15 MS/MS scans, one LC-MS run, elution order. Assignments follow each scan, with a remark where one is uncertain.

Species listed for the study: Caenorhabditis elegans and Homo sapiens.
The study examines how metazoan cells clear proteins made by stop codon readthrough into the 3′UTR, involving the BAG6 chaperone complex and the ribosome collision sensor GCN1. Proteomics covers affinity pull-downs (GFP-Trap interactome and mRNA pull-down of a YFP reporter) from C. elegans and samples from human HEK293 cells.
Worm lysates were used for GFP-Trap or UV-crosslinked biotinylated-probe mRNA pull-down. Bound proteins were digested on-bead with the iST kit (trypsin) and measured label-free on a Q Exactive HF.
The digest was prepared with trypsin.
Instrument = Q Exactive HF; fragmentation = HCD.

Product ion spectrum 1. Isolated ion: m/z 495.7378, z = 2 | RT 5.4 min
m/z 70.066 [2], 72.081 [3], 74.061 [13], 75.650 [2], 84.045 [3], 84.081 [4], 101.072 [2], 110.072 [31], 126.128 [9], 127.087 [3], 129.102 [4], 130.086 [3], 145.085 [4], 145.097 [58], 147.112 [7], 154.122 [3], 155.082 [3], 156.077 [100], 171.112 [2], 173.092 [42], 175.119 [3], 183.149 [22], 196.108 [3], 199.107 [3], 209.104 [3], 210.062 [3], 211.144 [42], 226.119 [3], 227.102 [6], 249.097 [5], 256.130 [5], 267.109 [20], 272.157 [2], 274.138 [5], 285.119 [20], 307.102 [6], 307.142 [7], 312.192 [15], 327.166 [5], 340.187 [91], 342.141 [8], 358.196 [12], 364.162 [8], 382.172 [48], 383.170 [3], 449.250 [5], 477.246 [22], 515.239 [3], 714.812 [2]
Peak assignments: no ion series assigned
Candidate peptides: none found

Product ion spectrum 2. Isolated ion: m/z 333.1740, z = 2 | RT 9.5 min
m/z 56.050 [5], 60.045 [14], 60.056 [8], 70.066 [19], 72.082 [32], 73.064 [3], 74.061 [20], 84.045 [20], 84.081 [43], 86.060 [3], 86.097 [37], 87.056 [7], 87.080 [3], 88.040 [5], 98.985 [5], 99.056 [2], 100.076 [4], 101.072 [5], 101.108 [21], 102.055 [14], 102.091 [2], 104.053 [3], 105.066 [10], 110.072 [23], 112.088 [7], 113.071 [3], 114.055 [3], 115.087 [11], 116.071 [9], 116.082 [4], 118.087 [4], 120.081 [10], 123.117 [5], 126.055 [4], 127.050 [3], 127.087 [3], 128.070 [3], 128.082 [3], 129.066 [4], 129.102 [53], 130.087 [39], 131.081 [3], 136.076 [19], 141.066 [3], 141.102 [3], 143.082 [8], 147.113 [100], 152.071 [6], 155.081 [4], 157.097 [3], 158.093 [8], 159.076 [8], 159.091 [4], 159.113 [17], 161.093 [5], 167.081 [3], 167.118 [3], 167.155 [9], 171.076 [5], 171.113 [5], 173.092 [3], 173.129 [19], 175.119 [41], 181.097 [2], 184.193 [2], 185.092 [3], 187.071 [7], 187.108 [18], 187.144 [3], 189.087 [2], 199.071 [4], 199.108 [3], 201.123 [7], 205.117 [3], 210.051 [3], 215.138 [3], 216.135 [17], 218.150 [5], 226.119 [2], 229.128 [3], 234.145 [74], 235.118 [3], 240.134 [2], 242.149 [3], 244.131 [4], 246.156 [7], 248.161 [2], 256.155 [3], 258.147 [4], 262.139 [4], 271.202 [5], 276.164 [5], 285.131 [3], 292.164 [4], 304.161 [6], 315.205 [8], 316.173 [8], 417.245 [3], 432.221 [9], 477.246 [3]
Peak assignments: no ion series assigned
Candidate peptides: none found

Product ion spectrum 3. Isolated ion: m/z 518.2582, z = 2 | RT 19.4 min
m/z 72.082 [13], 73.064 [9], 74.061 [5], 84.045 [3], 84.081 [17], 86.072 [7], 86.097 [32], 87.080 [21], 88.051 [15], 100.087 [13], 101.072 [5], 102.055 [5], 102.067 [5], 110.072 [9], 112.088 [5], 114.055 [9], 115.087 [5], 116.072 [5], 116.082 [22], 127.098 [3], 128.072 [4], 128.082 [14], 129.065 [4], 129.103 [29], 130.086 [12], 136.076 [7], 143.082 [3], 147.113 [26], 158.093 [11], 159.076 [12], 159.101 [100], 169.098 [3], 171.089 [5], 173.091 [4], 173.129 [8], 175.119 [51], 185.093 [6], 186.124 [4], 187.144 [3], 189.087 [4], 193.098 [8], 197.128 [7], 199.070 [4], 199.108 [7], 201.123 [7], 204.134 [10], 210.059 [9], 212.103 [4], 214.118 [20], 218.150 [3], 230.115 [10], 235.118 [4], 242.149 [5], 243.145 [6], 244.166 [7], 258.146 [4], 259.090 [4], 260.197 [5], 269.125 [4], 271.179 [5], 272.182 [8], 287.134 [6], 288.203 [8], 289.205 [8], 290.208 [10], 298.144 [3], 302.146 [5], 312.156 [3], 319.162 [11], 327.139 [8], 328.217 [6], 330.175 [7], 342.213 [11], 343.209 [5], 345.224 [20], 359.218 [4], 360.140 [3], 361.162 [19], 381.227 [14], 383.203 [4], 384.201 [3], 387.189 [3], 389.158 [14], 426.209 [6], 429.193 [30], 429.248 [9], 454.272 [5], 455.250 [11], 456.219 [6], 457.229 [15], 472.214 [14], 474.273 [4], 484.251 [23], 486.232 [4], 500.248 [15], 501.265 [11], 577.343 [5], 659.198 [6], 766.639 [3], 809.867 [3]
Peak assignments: no ion series assigned
Candidate peptides: not identified

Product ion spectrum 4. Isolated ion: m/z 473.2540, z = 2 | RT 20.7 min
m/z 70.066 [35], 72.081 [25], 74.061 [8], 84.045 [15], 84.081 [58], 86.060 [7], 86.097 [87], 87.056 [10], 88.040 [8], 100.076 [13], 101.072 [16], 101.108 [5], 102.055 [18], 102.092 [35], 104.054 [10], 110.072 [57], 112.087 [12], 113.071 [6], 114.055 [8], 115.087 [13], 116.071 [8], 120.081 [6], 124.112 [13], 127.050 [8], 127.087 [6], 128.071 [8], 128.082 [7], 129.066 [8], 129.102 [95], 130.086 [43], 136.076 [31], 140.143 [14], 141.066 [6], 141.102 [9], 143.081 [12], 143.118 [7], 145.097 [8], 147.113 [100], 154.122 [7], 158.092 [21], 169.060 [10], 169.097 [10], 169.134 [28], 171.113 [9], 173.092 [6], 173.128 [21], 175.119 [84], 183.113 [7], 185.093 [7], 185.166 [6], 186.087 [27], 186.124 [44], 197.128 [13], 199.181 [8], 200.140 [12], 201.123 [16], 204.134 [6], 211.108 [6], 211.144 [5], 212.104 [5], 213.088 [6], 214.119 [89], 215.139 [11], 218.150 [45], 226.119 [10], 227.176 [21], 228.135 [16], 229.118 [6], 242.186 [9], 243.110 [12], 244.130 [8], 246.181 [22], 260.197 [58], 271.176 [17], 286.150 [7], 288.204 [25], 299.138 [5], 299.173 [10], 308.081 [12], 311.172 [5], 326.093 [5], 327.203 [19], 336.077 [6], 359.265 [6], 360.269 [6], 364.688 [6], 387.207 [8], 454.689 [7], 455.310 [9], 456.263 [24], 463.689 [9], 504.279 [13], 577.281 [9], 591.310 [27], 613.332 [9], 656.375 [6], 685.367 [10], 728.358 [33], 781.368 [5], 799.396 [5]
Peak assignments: no ion series assigned
Candidate peptides: no reliable match

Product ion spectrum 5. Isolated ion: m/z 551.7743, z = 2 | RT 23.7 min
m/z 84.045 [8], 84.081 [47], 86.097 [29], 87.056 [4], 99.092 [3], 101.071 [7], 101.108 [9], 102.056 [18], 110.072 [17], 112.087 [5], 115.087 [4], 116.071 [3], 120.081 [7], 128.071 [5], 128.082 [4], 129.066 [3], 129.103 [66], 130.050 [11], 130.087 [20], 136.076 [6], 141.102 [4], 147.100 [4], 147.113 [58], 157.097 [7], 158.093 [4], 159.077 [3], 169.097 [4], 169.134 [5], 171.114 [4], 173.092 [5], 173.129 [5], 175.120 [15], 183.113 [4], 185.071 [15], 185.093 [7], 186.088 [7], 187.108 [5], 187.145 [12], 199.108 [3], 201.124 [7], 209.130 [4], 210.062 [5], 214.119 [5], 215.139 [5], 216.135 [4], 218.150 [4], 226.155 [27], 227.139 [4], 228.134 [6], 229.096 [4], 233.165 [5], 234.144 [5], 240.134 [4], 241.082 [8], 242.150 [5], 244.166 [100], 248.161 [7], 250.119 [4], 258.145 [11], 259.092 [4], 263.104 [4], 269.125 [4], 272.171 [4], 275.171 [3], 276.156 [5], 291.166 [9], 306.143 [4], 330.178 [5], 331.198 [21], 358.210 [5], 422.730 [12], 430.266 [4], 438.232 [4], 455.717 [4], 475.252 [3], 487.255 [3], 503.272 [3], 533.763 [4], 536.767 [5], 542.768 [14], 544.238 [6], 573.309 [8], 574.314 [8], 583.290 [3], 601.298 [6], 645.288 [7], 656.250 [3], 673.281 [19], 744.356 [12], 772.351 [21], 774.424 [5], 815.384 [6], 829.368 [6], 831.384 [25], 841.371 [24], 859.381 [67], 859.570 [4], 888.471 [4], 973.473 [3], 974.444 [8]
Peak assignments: 147.113 (y1), 244.166 (y2), 744.356 (y6), 815.384 (y7), 187.108 (b2), 487.255 (b5), 859.381 (b8), 129.103 (y1-H2O), 130.087 (y1-NH3), 226.155 (y2-H2O), 227.139 (y2-NH3), 169.097 (b2-H2O), 841.371 (b8-H2O), 831.384 (a8), 542.768 (precursor-H2O²⁺), 84.045 (imm(E-H2O)), 84.081 (imm(K-NH3)), 101.071 (imm(Q)), 101.108 (imm(K)), 102.056 (imm(E))
Candidate peptides:
1) VSTAQQDEPK | 60%
2) something else | 40%

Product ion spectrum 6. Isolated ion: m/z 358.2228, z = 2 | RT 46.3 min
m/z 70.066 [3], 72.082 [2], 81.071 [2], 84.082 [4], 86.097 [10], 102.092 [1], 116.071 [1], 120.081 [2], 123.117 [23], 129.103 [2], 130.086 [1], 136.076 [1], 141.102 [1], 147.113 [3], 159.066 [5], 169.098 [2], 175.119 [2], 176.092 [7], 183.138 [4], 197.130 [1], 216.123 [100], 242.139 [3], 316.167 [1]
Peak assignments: no ion series assigned
Candidate peptides: no reliable match

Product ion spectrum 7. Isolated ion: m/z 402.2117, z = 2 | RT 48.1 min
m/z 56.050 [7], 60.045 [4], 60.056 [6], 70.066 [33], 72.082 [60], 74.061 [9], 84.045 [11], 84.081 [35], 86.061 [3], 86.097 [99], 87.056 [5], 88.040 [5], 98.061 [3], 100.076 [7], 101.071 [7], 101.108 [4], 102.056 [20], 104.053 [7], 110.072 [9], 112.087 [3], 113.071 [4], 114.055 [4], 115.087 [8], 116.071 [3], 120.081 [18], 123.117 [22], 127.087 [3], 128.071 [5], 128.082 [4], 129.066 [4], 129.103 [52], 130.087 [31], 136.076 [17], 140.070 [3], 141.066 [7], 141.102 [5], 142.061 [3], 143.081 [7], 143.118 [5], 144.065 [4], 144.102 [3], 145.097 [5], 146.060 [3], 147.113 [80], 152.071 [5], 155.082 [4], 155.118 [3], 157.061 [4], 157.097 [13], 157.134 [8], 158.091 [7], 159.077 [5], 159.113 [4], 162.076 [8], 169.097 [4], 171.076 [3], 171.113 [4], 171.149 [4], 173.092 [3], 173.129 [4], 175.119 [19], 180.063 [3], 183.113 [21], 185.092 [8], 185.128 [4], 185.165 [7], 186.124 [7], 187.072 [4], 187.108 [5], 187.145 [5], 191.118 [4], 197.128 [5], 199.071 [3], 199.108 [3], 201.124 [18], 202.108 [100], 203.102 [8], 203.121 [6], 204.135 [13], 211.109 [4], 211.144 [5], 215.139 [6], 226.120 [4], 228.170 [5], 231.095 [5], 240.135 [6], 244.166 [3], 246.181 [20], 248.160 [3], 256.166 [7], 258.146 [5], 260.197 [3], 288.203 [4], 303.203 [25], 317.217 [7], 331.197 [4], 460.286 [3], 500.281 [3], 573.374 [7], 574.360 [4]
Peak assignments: no ion series assigned
Candidate peptides: not identified

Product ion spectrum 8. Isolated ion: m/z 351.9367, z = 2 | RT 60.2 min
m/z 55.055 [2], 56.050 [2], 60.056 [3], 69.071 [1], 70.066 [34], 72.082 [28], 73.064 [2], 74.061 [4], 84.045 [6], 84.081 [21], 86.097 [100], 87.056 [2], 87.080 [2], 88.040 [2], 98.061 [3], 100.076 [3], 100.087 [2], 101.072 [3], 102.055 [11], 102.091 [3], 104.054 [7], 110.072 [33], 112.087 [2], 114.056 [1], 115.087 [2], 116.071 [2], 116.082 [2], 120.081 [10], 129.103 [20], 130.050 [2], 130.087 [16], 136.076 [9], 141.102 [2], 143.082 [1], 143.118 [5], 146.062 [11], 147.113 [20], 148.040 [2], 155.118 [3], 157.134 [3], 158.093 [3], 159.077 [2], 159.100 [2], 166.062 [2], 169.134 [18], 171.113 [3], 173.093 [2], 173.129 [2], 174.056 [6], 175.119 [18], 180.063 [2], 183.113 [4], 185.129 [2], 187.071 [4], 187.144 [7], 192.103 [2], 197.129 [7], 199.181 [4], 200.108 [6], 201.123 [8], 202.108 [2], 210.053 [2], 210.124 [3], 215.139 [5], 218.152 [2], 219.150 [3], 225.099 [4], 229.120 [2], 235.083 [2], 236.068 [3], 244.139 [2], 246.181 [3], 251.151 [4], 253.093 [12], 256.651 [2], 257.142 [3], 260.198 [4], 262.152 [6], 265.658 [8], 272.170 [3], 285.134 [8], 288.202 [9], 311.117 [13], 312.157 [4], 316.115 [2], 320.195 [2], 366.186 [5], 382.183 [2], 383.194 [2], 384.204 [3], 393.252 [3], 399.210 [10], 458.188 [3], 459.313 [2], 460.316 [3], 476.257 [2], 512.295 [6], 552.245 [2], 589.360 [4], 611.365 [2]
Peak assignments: no ion series assigned
Candidate peptides: no reliable match

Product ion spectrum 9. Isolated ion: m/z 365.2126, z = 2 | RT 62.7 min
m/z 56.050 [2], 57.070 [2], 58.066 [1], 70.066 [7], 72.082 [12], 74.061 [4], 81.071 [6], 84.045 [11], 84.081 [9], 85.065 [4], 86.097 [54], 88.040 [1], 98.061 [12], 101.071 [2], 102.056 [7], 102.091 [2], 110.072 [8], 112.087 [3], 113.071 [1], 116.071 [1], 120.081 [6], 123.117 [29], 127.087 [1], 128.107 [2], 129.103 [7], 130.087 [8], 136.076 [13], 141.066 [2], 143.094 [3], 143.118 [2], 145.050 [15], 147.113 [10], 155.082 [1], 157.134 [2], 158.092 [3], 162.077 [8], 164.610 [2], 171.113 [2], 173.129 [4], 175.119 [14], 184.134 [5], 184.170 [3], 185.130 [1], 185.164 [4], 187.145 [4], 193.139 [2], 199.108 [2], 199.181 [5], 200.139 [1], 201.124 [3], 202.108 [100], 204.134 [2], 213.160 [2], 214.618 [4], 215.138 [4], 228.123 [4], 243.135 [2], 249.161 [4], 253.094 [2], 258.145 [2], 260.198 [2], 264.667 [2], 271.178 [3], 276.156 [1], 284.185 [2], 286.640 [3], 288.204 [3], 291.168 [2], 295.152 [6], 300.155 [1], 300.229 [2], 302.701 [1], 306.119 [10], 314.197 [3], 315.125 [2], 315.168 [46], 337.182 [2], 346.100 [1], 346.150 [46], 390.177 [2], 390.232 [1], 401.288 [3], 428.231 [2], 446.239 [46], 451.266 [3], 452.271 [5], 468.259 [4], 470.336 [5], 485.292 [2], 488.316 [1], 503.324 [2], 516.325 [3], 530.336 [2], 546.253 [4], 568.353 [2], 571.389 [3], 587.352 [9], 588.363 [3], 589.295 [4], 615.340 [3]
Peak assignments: no ion series assigned
Candidate peptides: no confident match

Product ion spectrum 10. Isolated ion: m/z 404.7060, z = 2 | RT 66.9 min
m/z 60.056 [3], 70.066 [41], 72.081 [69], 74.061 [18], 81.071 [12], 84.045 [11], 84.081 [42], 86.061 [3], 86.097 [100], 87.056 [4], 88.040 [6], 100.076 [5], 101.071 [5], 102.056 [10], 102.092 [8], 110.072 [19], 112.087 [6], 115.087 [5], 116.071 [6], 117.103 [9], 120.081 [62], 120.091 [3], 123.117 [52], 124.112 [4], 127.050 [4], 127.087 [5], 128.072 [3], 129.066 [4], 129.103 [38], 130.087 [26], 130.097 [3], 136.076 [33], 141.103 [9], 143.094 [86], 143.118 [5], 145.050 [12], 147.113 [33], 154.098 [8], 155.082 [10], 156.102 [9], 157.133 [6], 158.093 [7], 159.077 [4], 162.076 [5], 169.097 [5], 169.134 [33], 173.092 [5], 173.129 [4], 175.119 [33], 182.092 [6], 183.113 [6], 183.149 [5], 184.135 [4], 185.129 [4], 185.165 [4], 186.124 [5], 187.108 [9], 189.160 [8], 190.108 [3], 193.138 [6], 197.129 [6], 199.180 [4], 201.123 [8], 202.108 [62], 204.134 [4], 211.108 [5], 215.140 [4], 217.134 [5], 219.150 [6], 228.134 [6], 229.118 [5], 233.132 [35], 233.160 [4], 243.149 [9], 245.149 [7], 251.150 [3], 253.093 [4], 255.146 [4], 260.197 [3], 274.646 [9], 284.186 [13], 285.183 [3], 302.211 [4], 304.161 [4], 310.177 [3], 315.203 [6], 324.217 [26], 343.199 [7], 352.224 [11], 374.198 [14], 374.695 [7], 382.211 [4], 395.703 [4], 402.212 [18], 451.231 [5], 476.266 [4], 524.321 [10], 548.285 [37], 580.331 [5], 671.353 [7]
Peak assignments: no ion series assigned
Candidate peptides: no reliable match

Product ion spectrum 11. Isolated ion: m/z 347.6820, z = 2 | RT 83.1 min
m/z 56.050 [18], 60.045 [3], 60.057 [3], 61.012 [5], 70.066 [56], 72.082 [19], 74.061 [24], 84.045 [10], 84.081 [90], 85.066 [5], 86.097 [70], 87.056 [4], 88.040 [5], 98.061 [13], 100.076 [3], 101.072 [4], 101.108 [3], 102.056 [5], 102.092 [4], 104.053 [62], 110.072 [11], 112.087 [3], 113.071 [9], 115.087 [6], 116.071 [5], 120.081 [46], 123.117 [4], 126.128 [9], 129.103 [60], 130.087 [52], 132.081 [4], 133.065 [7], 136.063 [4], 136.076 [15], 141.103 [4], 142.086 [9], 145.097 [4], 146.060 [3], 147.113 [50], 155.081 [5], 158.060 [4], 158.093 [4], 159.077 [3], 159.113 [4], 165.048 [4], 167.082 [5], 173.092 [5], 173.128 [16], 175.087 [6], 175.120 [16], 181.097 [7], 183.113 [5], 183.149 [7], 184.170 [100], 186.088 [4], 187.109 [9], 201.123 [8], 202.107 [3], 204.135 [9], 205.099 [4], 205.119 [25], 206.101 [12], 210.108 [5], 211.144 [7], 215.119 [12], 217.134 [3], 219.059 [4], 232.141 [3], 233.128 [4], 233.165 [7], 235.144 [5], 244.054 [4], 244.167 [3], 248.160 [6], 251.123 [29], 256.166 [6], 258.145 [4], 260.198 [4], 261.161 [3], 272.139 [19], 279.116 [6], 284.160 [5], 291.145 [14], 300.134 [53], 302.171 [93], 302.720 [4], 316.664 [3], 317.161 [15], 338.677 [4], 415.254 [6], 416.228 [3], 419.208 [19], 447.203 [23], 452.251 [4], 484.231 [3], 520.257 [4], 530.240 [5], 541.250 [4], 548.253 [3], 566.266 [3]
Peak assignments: no ion series assigned
Candidate peptides: none found

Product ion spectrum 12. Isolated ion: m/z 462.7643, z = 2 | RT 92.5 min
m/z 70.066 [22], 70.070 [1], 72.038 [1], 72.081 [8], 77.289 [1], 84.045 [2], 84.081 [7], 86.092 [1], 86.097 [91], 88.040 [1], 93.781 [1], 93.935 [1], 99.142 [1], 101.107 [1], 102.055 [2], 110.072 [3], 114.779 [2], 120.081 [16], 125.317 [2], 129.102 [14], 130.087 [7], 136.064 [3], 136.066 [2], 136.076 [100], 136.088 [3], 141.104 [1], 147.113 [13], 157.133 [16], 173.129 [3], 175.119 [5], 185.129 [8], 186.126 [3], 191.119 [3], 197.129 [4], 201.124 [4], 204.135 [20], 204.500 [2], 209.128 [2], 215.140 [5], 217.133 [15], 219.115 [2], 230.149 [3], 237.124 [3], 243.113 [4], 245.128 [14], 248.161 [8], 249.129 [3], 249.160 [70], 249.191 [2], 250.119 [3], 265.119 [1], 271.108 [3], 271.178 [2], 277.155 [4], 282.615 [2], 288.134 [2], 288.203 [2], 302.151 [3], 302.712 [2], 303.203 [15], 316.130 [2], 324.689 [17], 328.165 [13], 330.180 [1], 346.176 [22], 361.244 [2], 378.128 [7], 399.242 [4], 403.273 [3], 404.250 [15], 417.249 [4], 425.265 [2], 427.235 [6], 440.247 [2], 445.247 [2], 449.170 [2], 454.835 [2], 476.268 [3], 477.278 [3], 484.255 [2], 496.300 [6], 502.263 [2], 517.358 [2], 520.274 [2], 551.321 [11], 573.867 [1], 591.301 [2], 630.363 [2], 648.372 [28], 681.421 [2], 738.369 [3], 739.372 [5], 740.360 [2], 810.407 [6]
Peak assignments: no ion series assigned
Candidate peptides: no peptide assigned

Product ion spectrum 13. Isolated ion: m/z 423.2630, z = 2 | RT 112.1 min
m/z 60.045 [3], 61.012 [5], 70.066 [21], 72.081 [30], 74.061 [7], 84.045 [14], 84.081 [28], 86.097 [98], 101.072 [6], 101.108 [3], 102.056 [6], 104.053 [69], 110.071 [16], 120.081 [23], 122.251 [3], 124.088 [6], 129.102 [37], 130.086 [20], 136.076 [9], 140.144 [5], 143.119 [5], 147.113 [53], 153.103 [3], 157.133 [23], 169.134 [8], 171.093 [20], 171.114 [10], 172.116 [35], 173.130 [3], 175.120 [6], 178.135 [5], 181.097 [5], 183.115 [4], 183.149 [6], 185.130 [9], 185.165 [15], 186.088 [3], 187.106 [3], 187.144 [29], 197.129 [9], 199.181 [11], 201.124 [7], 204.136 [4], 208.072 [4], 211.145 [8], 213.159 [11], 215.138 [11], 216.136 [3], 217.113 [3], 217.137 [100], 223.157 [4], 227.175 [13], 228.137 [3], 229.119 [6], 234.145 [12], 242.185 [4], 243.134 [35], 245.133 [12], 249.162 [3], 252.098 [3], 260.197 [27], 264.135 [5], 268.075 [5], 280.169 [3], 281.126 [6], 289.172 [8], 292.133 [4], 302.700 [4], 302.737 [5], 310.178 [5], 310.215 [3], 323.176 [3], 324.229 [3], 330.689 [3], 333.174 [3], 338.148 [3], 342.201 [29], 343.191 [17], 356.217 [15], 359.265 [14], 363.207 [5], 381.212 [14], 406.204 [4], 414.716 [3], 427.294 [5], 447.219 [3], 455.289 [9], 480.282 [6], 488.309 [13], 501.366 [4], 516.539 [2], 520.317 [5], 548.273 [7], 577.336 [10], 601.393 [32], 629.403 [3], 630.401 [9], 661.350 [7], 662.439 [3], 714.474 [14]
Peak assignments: 147.113 (y1), 260.197 (y2), 359.265 (y3), 488.309 (y4), 601.393 (y5), 714.474 (y6), 245.133 (b2), 129.102 (y1-H2O), 130.086 (y1-NH3), 242.185 (y2-H2O), 217.137 (a2), 342.201 (int LEV), 356.217 (int LLE), 455.289 (int LLEV), 72.081 (imm(V)), 84.045 (imm(E-H2O)), 84.081 (imm(K-NH3)), 86.097 (imm(L/I)), 101.108 (imm(K)), 102.056 (imm(E)), 104.053 (imm(M))
Candidate peptides:
1) MLLEVLK | 90%

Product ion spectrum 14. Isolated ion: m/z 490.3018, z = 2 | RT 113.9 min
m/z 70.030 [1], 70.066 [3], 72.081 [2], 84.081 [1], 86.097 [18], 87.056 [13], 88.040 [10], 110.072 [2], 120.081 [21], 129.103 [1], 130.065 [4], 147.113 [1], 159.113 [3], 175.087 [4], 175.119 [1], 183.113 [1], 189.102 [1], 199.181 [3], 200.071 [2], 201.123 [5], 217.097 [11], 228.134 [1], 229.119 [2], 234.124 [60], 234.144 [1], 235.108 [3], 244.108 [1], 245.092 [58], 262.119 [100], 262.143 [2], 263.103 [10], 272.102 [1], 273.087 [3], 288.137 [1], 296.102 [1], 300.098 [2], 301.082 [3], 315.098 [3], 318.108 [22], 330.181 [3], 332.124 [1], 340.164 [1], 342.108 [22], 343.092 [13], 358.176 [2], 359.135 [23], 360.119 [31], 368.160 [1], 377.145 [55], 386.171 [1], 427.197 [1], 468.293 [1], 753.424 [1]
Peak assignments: 175.119 (y1), 468.293 (y4), 753.424 (y7), 199.181 (a2), 70.066 (imm(P)), 72.081 (imm(V)), 86.097 (imm(L/I)), 88.040 (imm(D))
Candidate peptides:
1) LLGIDVPPR | 25%
2) something else | 75%

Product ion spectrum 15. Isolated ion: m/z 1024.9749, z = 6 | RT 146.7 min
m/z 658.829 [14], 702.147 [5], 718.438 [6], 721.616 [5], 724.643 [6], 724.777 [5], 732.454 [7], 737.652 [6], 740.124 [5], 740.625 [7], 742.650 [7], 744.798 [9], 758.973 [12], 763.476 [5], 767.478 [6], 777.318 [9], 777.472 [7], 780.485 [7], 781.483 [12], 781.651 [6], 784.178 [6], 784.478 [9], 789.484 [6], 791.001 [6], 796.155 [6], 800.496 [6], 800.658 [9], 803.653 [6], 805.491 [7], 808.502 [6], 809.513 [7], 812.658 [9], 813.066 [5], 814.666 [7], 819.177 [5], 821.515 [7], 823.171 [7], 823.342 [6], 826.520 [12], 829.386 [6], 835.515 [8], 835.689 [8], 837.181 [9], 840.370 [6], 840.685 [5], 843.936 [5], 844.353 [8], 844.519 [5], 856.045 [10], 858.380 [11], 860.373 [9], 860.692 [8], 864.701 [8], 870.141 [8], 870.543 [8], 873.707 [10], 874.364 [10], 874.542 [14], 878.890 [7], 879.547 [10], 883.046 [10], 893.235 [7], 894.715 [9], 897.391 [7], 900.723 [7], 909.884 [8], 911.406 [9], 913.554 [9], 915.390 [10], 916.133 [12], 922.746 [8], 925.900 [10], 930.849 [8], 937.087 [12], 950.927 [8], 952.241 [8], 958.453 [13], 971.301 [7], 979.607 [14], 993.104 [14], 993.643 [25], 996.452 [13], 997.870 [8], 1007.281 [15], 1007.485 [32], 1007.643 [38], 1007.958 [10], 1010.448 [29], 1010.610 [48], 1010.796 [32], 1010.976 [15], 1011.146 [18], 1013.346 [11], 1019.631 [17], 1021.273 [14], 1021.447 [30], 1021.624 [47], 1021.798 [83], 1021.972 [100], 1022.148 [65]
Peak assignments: no ion series assigned
Candidate peptides: no peptide assigned